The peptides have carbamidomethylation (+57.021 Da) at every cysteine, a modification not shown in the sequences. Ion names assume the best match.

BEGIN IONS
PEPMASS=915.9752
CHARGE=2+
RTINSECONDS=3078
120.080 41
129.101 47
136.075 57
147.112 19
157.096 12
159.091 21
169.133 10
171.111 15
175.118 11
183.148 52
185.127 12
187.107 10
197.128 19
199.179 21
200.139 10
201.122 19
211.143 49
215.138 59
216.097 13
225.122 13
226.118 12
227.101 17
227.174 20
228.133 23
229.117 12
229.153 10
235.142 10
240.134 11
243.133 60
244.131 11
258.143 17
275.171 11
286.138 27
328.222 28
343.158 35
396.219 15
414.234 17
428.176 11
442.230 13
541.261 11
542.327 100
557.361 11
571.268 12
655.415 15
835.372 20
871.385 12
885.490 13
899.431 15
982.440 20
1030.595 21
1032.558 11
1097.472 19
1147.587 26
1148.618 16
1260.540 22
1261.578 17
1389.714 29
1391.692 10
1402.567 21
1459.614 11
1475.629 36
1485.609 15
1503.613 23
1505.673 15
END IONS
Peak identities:
mz,ion
542.33,y5
129.10,y1-H2O
120.08,immonium F
343.16,b4
1389.71,y12
286.14,b3
1147.59,y10
147.11,y1
258.14,a3
414.23,a5
655.42,y6
396.22,internal PGIQ
885.49,y8
442.23,b5
571.27,b6
1032.56,y9
275.17,y2
Likeliest peptide: GDLGVEIDFTELPGIQK, 99%
Molecular formula: C82H131N19O28; Mass error: -2.9 ppm; Share of listed intensity explained: 32%; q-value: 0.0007; Precursor neutral mass: 1829.936 Da; Residues whose order the peaks leave open: G1-L3, T10-E11, P13-I15

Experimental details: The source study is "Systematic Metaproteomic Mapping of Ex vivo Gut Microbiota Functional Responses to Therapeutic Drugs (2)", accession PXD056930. Ex vivo fecal microbiota cultured with drugs; proteins trypsin-digested; label-free nanoLC-MS/MS on C18 tip column, 1 h gradient, Orbitrap Exploris 480, DDA top-15 HCD. Recorded for this sample: organism: human gut metagenome; material: feces (ex vivo cultured gut microbiota). enzyme=trypsin. Instrument and fragmentation method: Orbitrap Exploris 480, HCD.